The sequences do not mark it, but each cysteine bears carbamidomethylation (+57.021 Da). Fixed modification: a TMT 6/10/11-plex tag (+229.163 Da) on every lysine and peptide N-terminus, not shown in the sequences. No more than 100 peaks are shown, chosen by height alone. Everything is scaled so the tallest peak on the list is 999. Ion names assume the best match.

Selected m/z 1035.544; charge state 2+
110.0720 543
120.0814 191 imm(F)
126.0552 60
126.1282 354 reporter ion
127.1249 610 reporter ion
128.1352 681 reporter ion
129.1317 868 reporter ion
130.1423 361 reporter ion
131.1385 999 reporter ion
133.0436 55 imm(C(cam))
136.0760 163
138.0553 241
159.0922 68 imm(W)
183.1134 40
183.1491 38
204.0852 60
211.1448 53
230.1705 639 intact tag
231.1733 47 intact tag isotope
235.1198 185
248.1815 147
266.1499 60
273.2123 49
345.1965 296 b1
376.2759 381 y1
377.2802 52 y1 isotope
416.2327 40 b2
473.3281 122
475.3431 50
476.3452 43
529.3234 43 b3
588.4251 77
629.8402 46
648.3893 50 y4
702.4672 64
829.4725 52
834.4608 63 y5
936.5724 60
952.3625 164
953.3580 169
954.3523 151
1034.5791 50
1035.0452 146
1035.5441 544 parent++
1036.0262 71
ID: N(deam)ALFCLESAWNSAK
Posterior probability: 0.80
Not ruled out: anything else (confidence 0.20)

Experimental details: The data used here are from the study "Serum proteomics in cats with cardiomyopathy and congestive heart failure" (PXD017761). Sample: Felis catus. The sample: material: serum. Proteolysis was carried out with trypsin. Source instrument: Q Exactive.